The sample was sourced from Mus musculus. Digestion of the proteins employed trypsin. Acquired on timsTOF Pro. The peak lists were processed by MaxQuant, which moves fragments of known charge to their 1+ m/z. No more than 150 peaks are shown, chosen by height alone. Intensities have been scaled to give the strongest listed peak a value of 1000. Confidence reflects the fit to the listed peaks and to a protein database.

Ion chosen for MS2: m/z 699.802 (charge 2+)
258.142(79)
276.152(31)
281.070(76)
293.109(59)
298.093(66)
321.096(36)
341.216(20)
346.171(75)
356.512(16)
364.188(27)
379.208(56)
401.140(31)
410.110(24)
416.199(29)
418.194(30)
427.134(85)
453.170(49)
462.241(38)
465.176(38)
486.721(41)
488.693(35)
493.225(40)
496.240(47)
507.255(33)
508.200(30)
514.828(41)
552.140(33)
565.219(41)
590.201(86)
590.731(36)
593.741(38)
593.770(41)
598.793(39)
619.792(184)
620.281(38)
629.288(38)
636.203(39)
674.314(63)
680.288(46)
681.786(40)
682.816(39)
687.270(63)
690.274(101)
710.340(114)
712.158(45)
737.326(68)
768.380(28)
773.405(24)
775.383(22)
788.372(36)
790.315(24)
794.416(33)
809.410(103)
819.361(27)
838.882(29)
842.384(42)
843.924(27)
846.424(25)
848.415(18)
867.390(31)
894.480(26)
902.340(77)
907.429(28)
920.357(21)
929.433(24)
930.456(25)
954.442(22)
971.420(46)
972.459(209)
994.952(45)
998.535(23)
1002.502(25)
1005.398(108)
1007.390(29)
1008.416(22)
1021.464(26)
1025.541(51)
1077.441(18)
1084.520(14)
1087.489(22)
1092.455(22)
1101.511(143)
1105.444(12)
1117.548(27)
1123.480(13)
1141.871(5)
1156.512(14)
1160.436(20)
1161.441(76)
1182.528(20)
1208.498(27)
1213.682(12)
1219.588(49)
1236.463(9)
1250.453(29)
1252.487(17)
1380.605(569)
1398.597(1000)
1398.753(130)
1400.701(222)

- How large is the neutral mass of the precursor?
  1397.589 Da, i.e. (m/z − 1.00728) × 2.

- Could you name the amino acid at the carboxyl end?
  Lysine, written K.

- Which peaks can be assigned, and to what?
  [(276.152, "y2+"), (710.340, "y6+"), (809.410, "y7+"), (972.459, "y8+"), (1101.511, "y9+"), (619.792, "y10++"), (298.093, "b2+"), (427.134, "b3+"), (590.201, "b4+"), (790.315, "b6+"), (488.693, "b8++"), (1252.487, "b10+"), (258.142, "y2-H2O+"), (462.241, "y4-H2O+"), (954.442, "y8-H2O+"), (1105.444, "b9-H2O+"), (1398.597, "precursor+"), (364.188, "int YVT"), (493.225, "int EYVT")]

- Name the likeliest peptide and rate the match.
  C[+57.0215]HEYVTEGFEK - 99%

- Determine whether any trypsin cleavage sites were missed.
  The peptide contains none.

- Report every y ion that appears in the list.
  y2, y6, y7, y8, y9 and y10.